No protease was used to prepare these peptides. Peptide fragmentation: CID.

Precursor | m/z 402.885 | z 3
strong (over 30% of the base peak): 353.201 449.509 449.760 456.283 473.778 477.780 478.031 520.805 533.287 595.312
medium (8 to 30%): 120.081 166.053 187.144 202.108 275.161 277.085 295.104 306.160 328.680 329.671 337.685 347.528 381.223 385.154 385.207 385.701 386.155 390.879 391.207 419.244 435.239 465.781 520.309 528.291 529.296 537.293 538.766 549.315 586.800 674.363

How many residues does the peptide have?
It has 9 residues.

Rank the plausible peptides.
QRLFENLRM
P(correct): 99%

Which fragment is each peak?
| m/z | ion |
|---|---|
| 533.287 | y4 |
| 529.296 | b8++ |
| 528.291 | b4-NH3 |
| 419.244 | y3 |
| 337.685 | b5++ |
| 381.223 | b3-NH3 |
| 328.680 | b5-H2O++ |
| 306.160 | y2 |
| 674.363 | b5 |
| 385.701 | b6-H2O++ |
| 120.081 | immonium F |

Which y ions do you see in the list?
y2, y3 and y4.

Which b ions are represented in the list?
b5 and b8.

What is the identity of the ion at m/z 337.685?
That's b5++ at m/z 337.685, in other words the first 5 residues (QRLFE), charge 2+.